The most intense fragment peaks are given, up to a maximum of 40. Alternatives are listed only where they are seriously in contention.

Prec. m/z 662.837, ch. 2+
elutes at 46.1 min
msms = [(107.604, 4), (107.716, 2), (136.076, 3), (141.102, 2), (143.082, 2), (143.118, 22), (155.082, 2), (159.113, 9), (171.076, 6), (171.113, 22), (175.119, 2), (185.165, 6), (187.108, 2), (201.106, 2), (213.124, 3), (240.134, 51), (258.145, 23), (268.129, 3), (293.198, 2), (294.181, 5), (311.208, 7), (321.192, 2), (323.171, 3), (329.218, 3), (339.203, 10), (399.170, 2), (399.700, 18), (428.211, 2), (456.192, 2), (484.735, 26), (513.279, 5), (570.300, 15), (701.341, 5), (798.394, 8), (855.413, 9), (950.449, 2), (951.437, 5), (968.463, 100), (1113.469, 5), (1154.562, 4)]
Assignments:
* 175.119 = y1 +R
* 513.279 = y5
* 570.300 = y6 +G
* 701.341 = y7 +M
* 798.394 = y8 +P
* 399.700 = y8(2+)
* 855.413 = y9 +G
* 428.211 = y9(2+)
* 968.463 = y10 +P(ox)
* 484.735 = y10(2+)
* 1154.562 = y12 +SV
* 171.113 = b2 +GI
* 258.145 = b3 +S
* 950.449 = y10-18
* 951.437 = y10-17
* 240.134 = b3-18
* 339.203 = b4-18
* 143.118 = a2
* 143.082 = int. P(ox)G-28
* 155.082 = int. GP
* 159.113 = int. SV-28
* 171.076 = int. P(ox)G
* 187.108 = int. SV
* 213.124 = int. VP(ox)
* 268.129 = int. P(ox)GP
* 399.170 = int. P(ox)GPM
* 456.192 = int. P(ox)GPMG
Leading candidate: GISVP(ox)GPMGPSGPR - 0.95
Formula: C56H93N17O18S; Calculated mass: 1323.6605 Da; Matched intensity: 89%; Source protein: Collagen alpha-1(I) chain (COL1A1, P02452); Location: 174-187; Protein's organism: Homo sapiens

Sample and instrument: The biological source of the sample is Homo sapiens. Label-free quantitative proteomics of microvessels isolated from human brain samples to measure drug-metabolizing enzymes, transporters and other proteins for use in physiologically based pharmacokinetic models. The samples are individual donor brains. Sample details: material: brain microvessels; extract: tryptic peptides (FASP). Digestion protease: trypsin. Acquired on Q Exactive HF with HCD.